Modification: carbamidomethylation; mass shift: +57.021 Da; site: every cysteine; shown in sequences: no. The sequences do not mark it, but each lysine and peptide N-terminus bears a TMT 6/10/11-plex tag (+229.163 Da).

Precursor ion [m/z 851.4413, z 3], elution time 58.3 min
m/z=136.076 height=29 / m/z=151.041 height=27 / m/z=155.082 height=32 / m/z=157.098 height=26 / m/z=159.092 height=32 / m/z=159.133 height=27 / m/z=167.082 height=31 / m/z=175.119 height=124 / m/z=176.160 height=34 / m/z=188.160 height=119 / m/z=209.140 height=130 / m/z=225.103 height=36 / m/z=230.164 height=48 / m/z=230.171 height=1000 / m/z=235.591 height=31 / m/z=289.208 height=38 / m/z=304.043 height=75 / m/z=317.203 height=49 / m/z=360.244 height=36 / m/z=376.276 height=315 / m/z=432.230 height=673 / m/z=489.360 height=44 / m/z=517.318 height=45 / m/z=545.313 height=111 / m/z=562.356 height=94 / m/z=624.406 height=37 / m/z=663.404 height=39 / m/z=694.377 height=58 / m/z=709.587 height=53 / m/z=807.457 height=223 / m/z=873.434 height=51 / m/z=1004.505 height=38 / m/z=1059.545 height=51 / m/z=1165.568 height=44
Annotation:
155.082 int. PG
159.092 immonium W
230.171 intact tag
289.208 a1
317.203 b1
376.276 y1
432.230 b2
517.318 a3
545.313 b3
562.356 y2
663.404 y3
694.377 b9++
807.457 y5
873.434 b12++
1004.505 y14++
1165.568 y8
Suggested sequence: SDLPGSEKDNEDGSTWK (confidence 99%)
Mods: only the fixed ones | Intensity explained: 75% | Backbone bonds with an ion: 8 of 16 | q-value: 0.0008 | Protein: Na(+)/H(+) exchange regulatory cofactor NHE-RF2 (Nherf2, Q9JHL1) | Position in protein: 275-291 | Species: Mus musculus | Neutral mass: 2551.302 Da

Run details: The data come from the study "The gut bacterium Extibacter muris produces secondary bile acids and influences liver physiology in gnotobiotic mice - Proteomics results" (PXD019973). Biological source: Mus musculus. The sample: material: liver. The proteins were cleaved with trypsin. The mass spectrometer used for acquisition was Q Exactive HF.